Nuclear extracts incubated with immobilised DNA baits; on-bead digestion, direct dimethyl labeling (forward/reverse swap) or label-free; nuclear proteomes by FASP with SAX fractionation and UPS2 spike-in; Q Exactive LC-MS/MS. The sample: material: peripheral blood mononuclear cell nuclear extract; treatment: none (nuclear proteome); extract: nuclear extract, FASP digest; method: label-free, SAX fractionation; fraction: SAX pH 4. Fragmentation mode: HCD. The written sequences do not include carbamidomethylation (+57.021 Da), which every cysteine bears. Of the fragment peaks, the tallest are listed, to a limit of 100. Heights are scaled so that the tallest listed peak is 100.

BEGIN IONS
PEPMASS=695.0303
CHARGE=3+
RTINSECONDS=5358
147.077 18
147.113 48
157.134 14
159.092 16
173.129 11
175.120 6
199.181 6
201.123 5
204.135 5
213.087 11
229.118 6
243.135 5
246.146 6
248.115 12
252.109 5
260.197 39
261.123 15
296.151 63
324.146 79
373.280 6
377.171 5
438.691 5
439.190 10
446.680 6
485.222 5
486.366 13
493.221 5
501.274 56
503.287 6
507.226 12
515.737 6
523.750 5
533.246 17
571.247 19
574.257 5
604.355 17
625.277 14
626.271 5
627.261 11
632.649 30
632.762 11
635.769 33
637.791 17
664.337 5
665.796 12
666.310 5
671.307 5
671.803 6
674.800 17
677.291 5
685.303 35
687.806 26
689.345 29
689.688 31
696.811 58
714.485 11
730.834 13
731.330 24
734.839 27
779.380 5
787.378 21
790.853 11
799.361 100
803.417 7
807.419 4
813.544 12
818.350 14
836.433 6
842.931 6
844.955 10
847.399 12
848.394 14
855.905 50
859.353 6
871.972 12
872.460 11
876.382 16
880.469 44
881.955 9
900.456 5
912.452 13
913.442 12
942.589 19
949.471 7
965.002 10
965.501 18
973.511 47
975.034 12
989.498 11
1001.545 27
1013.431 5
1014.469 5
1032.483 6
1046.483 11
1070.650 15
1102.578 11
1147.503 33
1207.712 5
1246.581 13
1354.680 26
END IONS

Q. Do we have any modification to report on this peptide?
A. None to report.

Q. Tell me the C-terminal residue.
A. Lysine (K)

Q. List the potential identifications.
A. HWATEHNHQEVVELLIK, very high, 99%

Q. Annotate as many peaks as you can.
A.
  147.113 y1
  260.197 y2
  373.280 y3
  486.366 y4
  714.485 y6
  813.544 y7
  942.589 y8
  1070.650 y9
  1207.712 y10
  604.355 y10^2+
  844.955 y14^2+
  880.469 y15^2+
  973.511 y16^2+
  324.146 b2
  625.277 b5
  876.382 b7
  438.691 b7^2+
  1013.431 b8
  507.226 b8^2+
  571.247 b9^2+
  635.769 b10^2+
  685.303 b11^2+
  734.839 b12^2+
  799.361 b13^2+
  855.905 b14^2+
  912.452 b15^2+
  836.433 y14-17^2+
  871.972 y15-17^2+
  965.002 y16-17^2+
  377.171 b3-18
  859.353 b7-17
  627.261 b10-17^2+
  790.853 b13-17^2+
  847.399 b14-17^2+
  296.151 a2
  689.345 p-17^3+
  201.123 int(EV-28)
  229.118 int(EV)
  243.135 int(EL)
  252.109 int(HN)
  159.092 Imm-W
  965.501 y16-17^2+ isotope

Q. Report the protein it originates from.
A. GA-binding protein subunit beta-1 (GABPB1, Q06547), residues 109 to 125.